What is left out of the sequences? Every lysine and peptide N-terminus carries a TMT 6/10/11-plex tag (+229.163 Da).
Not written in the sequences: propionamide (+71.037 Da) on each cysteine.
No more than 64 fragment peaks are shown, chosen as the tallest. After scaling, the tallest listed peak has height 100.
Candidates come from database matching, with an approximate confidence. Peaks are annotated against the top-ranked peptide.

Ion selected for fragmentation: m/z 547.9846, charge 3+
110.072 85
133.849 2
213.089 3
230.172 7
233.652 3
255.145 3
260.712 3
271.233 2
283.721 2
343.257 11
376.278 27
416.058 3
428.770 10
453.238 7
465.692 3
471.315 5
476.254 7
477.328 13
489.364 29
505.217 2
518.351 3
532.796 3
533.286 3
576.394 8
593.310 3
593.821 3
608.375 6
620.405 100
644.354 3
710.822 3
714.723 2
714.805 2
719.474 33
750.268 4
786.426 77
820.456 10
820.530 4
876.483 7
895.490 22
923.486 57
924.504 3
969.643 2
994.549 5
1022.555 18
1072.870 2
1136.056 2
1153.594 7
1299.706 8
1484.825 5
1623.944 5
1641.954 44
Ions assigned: 110.072 [H immonium], 230.172 [whole tag], 343.257 [b1], 376.278 [y1], 428.770 [y5++], 453.238 [b7-H2O++], 489.364 [y2], 593.310 [y9-NH3++], 620.405 [y3], 719.474 [y4], 786.426 [b6], 895.490 [a7], 923.486 [b7], 1022.555 [b8], 1153.594 [b9], 1299.706 [y10], 1641.954 [p]
Peptide: LPSGSDHVMLK (confidence 99%)
Elemental formula: C67[13C]8H126N16[15N]2O20S
Error: -0.4 ppm
Matched intensity: 80%
Backbone bonds with an ion: 6 of 10
Source protein: Neural cell adhesion molecule 1 (Ncam1, P13595)

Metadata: Sample: Mus musculus. Conditions of this sample: material: brain myelin; mixed conditions: wild type and FA2H knockout at 6, 13 and 17 months. Digestion enzyme: trypsin. The experiment used LTQ Orbitrap Velos as its mass spectrometer. Note that fragments of known charge are reported as if singly charged.